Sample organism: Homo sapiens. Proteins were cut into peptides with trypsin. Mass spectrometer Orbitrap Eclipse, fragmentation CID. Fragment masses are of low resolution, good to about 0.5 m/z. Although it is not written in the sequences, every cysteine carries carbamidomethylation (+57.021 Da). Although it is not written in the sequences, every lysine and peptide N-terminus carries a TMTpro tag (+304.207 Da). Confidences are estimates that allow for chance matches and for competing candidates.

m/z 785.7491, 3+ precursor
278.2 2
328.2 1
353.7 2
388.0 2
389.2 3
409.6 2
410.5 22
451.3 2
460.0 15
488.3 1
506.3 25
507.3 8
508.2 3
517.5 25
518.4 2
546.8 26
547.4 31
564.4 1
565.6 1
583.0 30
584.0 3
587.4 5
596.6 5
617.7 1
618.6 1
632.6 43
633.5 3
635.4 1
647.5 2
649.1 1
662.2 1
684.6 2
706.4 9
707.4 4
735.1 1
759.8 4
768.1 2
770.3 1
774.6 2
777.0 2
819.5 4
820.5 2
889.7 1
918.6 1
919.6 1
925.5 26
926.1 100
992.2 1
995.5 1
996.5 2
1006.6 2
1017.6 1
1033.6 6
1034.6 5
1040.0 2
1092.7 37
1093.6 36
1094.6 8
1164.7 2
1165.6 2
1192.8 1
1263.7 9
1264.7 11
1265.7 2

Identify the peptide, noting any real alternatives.
SGDAAIVDMVPGKPMCV
Posterior probability: 0.99

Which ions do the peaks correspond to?
y2+ (278.2), b6++ (410.5), b7++ (460.0), y4+ (506.3), y4+ isotope (507.3), b8++ (517.5), y7++ (546.8), b9++ (583.0), y8-H2O++ (587.4), y8++ (596.6), b10++ (632.6), b5+ (706.4), b5+ isotope (707.4), b6+ (819.5), b6+ isotope (820.5), b13++ (925.5), b8+ (1033.6), b8+ isotope (1034.6), y7+ (1092.7), b9+ (1164.7), b10+ (1263.7)

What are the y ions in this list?
y2, y4, y7 and y8.

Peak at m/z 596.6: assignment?
At m/z 596.6 the ion is y8++, which denotes the last 8 residues (VPGKPMCV), charge 2+.